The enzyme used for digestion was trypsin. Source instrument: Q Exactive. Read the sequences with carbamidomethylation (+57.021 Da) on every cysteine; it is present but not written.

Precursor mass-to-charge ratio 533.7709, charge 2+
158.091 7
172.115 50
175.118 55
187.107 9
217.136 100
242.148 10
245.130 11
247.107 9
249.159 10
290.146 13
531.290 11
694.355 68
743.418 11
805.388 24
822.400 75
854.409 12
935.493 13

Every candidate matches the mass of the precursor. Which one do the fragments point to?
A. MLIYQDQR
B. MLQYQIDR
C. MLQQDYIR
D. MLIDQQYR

B: MLQYQIDR. The b and y ion matches total 4 for A, 7 for B, 5 for C and 4 for D.

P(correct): 0.99
Matched peaks: 158.091 = y1-NH3, 175.118 = y1, 217.136 = a2, 242.148 = internal-LQ, 245.130 = b2, 290.146 = y2, 531.290 = y4, 694.355 = y5, 805.388 = y6-NH3, 822.400 = y6, 935.493 = y7